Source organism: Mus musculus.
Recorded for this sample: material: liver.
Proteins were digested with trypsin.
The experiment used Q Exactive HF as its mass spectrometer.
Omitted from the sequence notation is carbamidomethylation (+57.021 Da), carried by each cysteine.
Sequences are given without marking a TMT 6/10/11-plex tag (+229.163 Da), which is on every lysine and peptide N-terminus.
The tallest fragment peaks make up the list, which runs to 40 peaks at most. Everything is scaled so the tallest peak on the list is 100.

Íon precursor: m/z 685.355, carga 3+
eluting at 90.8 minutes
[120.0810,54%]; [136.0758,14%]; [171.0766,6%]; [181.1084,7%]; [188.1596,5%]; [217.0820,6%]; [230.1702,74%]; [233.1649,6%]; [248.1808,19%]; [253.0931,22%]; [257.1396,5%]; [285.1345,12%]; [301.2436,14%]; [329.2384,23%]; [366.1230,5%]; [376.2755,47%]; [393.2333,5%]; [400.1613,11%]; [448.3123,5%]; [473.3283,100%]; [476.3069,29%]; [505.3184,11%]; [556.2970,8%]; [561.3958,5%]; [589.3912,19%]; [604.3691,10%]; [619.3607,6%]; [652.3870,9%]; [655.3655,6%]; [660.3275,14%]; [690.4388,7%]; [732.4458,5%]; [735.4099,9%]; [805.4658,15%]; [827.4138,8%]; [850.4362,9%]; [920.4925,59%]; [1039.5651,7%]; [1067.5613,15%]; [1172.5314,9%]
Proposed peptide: VFITDDFHDMMPK - secure
Formula: C88[13C]8H146N18[15N]2O25S2
Calculated mass: 2053.0419 Da
Intensity explained: 82%
Cleavages seen: 12 of 12
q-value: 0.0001
Protein: Endoplasmin (Hsp90b1, P08113)
Species: Mus musculus
Precursor neutral mass: 2053.043 Da
Residues whose order the peaks leave open: none
Labelled peaks:
[120.0810,54%] imm. F; [136.0758,14%] unassigned; [171.0766,6%] unassigned; [181.1084,7%] unassigned; [188.1596,5%] unassigned; [217.0820,6%] internal TD; [230.1702,74%] intact tag; [233.1649,6%] unassigned; [248.1808,19%] unassigned; [253.0931,22%] internal HD; [257.1396,5%] internal FH-CO; [285.1345,12%] internal FH; [301.2436,14%] a1; [329.2384,23%] b1; [366.1230,5%] unassigned; [376.2755,47%] y1; [393.2333,5%] unassigned; [400.1613,11%] internal DFH; [448.3123,5%] a2; [473.3283,100%] y2; [476.3069,29%] b2; [505.3184,11%] unassigned; [556.2970,8%] unassigned; [561.3958,5%] a3; [589.3912,19%] b3; [604.3691,10%] y3; [619.3607,6%] unassigned; [652.3870,9%] unassigned; [655.3655,6%] unassigned; [660.3275,14%] b9++; [690.4388,7%] b4; [732.4458,5%] unassigned; [735.4099,9%] y4; [805.4658,15%] b5; [827.4138,8%] unassigned; [850.4362,9%] y5; [920.4925,59%] b6; [1039.5651,7%] a7; [1067.5613,15%] b7; [1172.5314,9%] unassigned